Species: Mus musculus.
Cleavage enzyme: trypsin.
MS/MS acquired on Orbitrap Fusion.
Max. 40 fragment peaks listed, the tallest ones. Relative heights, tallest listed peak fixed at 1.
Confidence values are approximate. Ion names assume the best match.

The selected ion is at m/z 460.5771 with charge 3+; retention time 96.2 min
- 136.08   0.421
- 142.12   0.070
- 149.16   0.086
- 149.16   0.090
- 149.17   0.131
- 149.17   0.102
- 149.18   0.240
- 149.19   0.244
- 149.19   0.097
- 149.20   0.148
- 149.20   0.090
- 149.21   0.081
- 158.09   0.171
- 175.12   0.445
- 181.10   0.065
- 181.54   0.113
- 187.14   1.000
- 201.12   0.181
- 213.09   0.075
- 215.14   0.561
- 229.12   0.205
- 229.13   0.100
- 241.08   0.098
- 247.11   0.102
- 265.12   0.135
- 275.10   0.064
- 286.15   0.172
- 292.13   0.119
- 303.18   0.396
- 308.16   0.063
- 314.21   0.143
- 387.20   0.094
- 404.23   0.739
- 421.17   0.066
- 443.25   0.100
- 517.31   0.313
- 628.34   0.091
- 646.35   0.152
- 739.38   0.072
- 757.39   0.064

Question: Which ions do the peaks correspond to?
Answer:
mz,ion
175.12,y1
303.18,y3
404.23,y4
517.31,y5
646.35,y6
215.14,b2
314.21,b3
443.25,b4
158.09,y1-NH3
229.13,y2-NH3
286.15,y3-NH3
387.20,y4-NH3
628.34,y6-H2O
757.39,y7-NH3
187.14,a2
201.12,internal-VE-CO
229.12,internal-VE
292.13,internal-YQ
421.17,internal-EYQ
136.08,Y immonium

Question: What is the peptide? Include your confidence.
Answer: TLVEYQELTGAR (confidence 99%)